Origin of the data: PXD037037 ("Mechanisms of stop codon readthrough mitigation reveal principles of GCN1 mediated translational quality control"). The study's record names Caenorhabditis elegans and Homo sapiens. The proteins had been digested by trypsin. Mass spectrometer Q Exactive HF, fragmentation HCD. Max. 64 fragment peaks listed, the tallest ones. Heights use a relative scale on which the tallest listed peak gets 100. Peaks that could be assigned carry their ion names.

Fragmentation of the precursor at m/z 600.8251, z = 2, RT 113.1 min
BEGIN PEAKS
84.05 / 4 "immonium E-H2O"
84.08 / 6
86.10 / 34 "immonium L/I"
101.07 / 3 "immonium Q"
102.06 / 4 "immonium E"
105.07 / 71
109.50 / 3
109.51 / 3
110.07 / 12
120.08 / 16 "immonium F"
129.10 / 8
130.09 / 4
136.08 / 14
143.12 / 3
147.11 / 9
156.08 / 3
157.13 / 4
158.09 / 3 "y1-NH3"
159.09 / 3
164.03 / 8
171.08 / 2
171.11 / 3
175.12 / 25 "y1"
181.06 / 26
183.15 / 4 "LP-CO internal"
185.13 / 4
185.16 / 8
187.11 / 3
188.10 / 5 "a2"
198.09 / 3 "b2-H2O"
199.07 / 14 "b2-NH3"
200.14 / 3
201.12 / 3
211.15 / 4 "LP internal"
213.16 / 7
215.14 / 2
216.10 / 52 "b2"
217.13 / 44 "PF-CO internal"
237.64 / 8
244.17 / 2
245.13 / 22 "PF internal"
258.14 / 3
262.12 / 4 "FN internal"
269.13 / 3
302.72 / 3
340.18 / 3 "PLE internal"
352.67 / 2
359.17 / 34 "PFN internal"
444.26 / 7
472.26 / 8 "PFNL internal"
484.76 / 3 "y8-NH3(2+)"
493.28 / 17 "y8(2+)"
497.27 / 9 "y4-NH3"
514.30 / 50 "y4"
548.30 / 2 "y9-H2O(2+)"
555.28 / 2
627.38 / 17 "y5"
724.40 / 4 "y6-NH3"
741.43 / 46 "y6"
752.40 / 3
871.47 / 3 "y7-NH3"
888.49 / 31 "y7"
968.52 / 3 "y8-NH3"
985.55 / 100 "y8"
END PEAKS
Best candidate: SQPFNLPLER
P(correct): 99%
Could also be: none
Chemical formula: C54H85N15O16; Theoretical neutral mass: 1199.6299 Da; Backbone bonds with an ion: 6 of 9; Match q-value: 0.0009; Measured neutral mass: 1199.636 Da